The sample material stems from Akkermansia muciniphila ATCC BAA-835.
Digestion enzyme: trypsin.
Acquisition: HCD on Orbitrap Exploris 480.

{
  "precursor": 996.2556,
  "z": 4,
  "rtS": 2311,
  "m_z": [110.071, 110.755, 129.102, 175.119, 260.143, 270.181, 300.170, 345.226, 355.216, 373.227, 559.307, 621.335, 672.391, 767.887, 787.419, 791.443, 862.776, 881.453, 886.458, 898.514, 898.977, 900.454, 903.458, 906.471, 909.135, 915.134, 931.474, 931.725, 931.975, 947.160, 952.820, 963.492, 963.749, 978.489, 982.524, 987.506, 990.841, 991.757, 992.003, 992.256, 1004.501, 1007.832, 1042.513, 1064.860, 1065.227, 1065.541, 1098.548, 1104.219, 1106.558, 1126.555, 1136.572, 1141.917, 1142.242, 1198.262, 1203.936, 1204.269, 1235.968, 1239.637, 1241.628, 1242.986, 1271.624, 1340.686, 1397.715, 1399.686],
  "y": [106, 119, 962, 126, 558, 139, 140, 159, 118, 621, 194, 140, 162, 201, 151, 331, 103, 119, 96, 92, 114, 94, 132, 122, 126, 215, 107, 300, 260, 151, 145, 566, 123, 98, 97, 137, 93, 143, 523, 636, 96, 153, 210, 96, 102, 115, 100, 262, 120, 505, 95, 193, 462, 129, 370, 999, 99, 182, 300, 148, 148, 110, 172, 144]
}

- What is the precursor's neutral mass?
  The calculation (m/z − 1.00728) × 4 returns 3980.993 Da.

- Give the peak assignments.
  y1 +R at 175.119, y3 +GI at 345.226, y5 +FE at 621.335, y7 +GI at 791.443, y8 +D at 906.471, y9 +G at 963.492, y10 +Y at 1126.555, y11 +L at 1239.637, y12 +T at 1340.686, y13 +G at 1397.715, y14^2 +H at 767.887, y19^2 at 1042.513, y20^2 +K at 1106.558, y25^2 at 1399.686, y30^3 at 1104.219, y31^3 +L at 1141.917, y32^3 +W at 1203.936, y33^3 +I at 1241.628, y33^4 at 931.474, b2 +MK at 260.143, b3 +I at 373.227, b4 +W at 559.307, b5 +L at 672.391, b6 +D at 787.419, b23^3 at 881.453, b24^3 +T at 915.134, b25^3 +L at 952.820, b3-18 at 355.216, precursor-18^4 at 991.757, int. IW at 300.170, H immonium at 110.071, y33^4 13C at 931.725, y33^4 13C2 at 931.975, precursor-18^4 13C at 992.003, precursor-18^4 13C2 at 992.256, y31^3 13C at 1142.242, y32^3 13C at 1204.269

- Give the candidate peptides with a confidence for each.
  MKIWLDGKLVEQEEAKTSVFDHGTLYGDGIFEGIR (prob. 0.99)